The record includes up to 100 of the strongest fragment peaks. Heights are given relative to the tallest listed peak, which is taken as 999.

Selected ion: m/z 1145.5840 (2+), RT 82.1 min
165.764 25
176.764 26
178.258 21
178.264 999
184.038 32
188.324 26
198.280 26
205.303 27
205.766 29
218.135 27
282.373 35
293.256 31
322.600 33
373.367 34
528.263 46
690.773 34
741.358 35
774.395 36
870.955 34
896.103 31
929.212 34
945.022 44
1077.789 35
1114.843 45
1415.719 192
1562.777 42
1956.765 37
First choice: VLGEEISFPLTGC[Carbamidomethyl]LGQVVEDK
Match probability: 0.60
Also possible: another sequence or form - 0.40
Annotation:
mz,ion
1415.719,y13
528.263,b5
1562.777,y14
774.395,y7

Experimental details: Sample conditions: organism: Papio (baboon). Digestion of the proteins employed trypsin. Acquisition details: instrument Orbitrap Fusion Lumos, fragmentation HCD.